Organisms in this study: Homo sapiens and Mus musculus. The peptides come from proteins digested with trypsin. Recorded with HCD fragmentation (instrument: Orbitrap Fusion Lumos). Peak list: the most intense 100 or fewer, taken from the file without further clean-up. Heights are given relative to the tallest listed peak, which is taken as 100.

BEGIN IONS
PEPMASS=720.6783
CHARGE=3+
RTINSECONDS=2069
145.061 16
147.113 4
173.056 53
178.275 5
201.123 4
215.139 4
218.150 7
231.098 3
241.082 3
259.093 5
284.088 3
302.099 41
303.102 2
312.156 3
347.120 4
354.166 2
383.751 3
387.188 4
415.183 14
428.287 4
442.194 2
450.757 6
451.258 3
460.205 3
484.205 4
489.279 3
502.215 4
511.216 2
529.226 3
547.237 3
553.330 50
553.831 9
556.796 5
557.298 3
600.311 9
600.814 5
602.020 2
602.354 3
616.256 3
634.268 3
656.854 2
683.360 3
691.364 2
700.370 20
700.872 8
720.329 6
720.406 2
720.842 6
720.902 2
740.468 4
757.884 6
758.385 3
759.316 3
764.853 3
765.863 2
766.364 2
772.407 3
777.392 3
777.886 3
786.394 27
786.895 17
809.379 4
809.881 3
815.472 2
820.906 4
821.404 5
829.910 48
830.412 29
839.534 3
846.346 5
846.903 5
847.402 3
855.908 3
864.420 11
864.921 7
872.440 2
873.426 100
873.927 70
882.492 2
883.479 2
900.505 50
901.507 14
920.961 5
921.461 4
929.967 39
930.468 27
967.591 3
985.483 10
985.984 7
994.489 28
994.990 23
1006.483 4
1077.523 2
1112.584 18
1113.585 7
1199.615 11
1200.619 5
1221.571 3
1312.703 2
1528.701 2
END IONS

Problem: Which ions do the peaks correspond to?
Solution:
a1	145.061
y1	147.113
b1	173.056
y2-17	201.123
y2	218.150
b2-18	284.088
b2	302.099
b2+i	303.102
int. SSGD	347.120
a3	387.188
b3	415.183
y7^2	450.757
y7^2+i	451.258
b4-18	484.205
y4	489.279
b4	502.215
y9^2	556.796
y9^2+i	557.298
y10^2	600.311
y10^2+i	600.814
y11^2	656.854
int. PWKRD	683.360
y12-18^2	691.364
y12^2	700.370
y12^2+i	700.872
y13^2	757.884
y13^2+i	758.385
y14-18^2	777.392
y14^2	786.394
y14^2+i	786.895
y15-18^2	820.906
y15-17^2	821.404
y15^2	829.910
y15^2+i	830.412
y16-18^2	864.420
y16-18^2+i	864.921
y16^2	873.426
y16^2+i	873.927
y7-18	882.492
y7-17	883.479
y7	900.505
y7+i	901.507
y17-18^2	920.961
y17-18^2+i	921.461
y17^2	929.967
y17^2+i	930.468
y18-18^2	985.483
y18-18^2+i	985.984
y18^2	994.489
y18^2+i	994.990
y9	1112.584
y9+i	1113.585
y10	1199.615
y10+i	1200.619
y11	1312.703

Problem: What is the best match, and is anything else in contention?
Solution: (+43.01)-EELSSGDSLSPDPWKRDAK
Est. probability: 0.90

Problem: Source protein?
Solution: Afadin (AFDN, P55196, Homo sapiens), residues 1503 to 1521.

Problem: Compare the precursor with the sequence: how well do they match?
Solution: Against the calculated m/z of 720.6783, the error is 0.0 ppm.

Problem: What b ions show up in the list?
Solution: b1, b2, b3 and b4.

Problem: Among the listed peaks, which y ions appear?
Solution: y1, y2, y4, y7, y9, y10, y11, y12, y13, y14, y15, y16, y17 and y18.